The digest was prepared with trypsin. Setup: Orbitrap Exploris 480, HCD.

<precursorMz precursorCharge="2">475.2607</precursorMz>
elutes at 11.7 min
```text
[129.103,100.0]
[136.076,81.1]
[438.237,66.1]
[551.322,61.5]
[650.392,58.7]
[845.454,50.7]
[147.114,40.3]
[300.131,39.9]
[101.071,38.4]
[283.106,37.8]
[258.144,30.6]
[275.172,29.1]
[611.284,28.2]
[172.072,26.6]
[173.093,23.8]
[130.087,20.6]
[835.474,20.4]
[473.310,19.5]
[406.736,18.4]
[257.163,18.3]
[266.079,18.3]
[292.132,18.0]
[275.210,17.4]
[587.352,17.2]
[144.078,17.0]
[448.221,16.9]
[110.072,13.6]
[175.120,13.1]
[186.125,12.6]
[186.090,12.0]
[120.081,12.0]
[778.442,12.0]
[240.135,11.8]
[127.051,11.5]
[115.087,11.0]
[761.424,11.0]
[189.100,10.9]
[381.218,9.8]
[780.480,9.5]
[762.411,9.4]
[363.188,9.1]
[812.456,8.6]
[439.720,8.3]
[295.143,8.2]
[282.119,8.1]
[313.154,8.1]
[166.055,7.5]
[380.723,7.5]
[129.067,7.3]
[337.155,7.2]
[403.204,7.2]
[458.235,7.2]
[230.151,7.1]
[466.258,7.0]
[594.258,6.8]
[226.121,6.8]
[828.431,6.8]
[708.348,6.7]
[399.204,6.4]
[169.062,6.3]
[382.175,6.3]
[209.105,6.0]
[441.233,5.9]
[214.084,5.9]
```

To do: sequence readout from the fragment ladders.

A neutral mass of 948.507 Da follows from the precursor at m/z 475.2607 with charge 2+.

y series, C-terminal residue first, counted from water plus a proton (19.018):
y1 147.114: +128.096 = K
y2 275.172: +128.058 = Q
y3 438.237: +163.065 = Y
y4 551.322: +113.085 = L/I
y5 650.392: +99.070 = V
y6 778.442: +128.050 = Q
y7 835.474: +57.032 = G
Whole peptide (MH+) minus the last y ion: 114.04 = N

b-ion series, N-terminus onward, starting at 1.007 (a proton):
b2 172.072: +171.065 = a gap consistent with G + N
b3 300.131: +128.059 = Q
b4 399.204: +99.073 = V

Sequence matched: NGQVLYQK (theoretical mass 948.503 Da). The masses do not tell L from I, so that choice is not read from the ladders.

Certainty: 0.99
Peaks accounted for: 101.071 is immonium Q, 129.103 is y1-H2O, 130.087 is y1-NH3, 136.076 is immonium Y, 144.078 is a2, 147.114 is y1, 172.072 is b2, 186.090 is internal GQ, 257.163 is y2-H2O, 258.144 is y2-NH3, 275.172 is y2, 282.119 is b3-H2O, 283.106 is b3-NH3, 292.132 is internal YQ, 300.131 is b3, 381.218 is y6-NH3++, 382.175 is b4-NH3, 399.204 is b4, 438.237 is y3, 466.258 is p-H2O++, 551.322 is y4, 650.392 is y5, 761.424 is y6-NH3, 778.442 is y6, 835.474 is y7